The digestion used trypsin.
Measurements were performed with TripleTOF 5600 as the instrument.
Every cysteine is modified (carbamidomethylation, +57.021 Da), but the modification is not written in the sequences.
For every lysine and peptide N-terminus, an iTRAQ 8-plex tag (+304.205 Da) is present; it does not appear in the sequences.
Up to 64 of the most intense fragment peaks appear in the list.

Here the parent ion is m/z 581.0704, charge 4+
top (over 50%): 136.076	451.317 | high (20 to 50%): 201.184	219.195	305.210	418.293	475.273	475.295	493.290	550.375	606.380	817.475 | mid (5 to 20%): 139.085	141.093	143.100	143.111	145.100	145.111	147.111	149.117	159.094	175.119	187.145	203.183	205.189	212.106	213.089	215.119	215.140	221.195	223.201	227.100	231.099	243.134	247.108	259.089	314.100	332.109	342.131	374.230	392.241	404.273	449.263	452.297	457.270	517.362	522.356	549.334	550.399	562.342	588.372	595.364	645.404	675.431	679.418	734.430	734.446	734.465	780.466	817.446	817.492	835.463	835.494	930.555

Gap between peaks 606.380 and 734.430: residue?
Difference 128.050, in line with glutamine (Q) (residue mass 128.059).

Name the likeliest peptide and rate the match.
STLQTLESDVYTEVK
Estimated probability: 99%

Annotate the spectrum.
136.076 -> immonium Y; 305.210 -> cleaved tag; 332.109 -> ESD internal; 392.241 -> b1; 451.317 -> y1; 475.273 -> b2-18; 493.290 -> b2; 550.375 -> y2; 588.372 -> b3-18; 606.380 -> b3; 679.418 -> y3; 734.430 -> b4; 780.466 -> y4; 817.475 -> b5-18; 835.494 -> b5; 930.555 -> b6-18

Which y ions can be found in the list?
y1, y2, y3 and y4.

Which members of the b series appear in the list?
b1, b2, b3, b4 and b5.

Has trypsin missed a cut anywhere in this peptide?
None.